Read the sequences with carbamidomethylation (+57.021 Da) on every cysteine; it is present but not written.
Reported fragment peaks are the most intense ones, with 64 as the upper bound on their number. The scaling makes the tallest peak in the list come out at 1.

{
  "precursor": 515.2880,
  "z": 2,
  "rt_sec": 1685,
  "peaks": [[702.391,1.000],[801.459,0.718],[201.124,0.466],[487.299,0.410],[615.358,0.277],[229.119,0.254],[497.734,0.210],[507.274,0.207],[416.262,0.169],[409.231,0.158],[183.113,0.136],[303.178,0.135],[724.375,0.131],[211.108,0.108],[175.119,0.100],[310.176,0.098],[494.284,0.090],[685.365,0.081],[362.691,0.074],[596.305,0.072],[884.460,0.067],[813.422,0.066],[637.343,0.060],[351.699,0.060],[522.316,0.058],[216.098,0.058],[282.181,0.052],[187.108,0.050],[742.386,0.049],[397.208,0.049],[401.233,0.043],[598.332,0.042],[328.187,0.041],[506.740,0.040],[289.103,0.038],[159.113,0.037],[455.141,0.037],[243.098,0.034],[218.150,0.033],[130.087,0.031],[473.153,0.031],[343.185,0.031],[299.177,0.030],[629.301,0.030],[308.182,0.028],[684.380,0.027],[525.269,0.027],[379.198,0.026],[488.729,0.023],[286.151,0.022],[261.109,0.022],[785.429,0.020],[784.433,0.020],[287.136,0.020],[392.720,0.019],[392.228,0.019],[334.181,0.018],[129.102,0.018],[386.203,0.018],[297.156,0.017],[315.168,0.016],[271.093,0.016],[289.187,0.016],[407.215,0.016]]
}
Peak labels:
- y1 +R, 175.119
- y2 +Q, 303.178
- y3 +I, 416.262
- y4 +A, 487.299
- y5 +Q, 615.358
- y5++, 308.182
- y6 +S, 702.391
- y6++, 351.699
- y7 +V, 801.459
- y7++, 401.233
- b2 +EV, 229.119
- b3 +V, 328.187
- y2-NH3, 286.151
- y5-NH3, 598.332
- y6-H2O, 684.380
- y6-NH3, 685.365
- y6-NH3++, 343.185
- y7-NH3, 784.433
- y7-H2O++, 392.228
- y7-NH3++, 392.720
- b2-H2O, 211.108
- b3-H2O, 310.176
- b4-H2O, 397.208
- b5-H2O, 525.269
- b6-H2O, 596.305
- a2, 201.124
- VS-CO internal, 159.113
- VS internal, 187.108
- SQ internal, 216.098
- SQA internal, 287.136
- VSQ-H2O internal, 297.156
- VSQ internal, 315.168
- VSQA internal, 386.203
- y7-NH3 M+1, 785.429
Rank 1: EVVSQAIQR
ID confidence: near certain
Modified residues: none | Elemental formula: C43H76N14O15 | Error: -0.0 ppm | Cleavages seen: 7 of 8 | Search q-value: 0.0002 | Source protein: Ribonuclease Y (rny, Q3ZW82) | Protein positions: 199-207

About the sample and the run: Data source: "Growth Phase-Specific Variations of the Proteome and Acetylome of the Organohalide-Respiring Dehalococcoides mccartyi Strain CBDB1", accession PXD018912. Sample origin: Dehalococcoides mccartyi CBDB1. The sample: strain: CBDB1; material: cells; medium: carbonate-buffered synthetic medium with acetate, hydrogen and 1,2,3-trichlorobenzene. The protein sample was treated with trypsin for digestion.